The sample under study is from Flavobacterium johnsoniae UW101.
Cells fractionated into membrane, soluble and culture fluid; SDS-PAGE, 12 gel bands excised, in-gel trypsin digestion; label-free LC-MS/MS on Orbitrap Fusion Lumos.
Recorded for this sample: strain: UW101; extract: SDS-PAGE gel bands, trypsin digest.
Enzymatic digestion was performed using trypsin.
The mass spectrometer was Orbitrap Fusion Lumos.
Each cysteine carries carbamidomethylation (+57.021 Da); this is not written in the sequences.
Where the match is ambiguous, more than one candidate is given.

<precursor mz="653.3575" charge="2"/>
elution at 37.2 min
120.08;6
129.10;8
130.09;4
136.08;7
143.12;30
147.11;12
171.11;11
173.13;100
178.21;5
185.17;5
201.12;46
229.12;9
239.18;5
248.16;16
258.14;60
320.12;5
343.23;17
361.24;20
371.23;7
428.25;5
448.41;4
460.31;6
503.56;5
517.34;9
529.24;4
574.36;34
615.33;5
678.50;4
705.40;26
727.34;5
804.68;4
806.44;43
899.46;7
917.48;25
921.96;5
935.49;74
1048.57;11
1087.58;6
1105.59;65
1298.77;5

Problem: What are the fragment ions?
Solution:
147.11 → y_1
248.16 → y_2
361.24 → y_3
460.31 → y_4
517.34 → y_5
574.36 → y_6
705.40 → y_7
806.44 → y_8
935.49 → y_9
1048.57 → y_10
1105.59 → y_11
201.12 → b_2
258.14 → b_3
371.23 → b_4
129.10 → y_1-H2O
130.09 → y_1-NH3
343.23 → y_3-H2O
917.48 → y_9-H2O
1087.58 → y_11-H2O
173.13 → a_2
143.12 → LG-CO internal
171.11 → LG internal

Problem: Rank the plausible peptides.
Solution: SLGIETMGGVLTK
Estimated confidence: high, 99%
Next best: none

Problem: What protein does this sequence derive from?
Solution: Chaperone protein DnaK (dnaK, A5FGL1), residues 392 to 404.

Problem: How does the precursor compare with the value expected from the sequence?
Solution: Using the theoretical m/z of 653.3578, one obtains an error of -0.4 ppm.

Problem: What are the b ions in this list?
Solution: b2, b3 and b4.

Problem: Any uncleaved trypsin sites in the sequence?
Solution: Count: 0.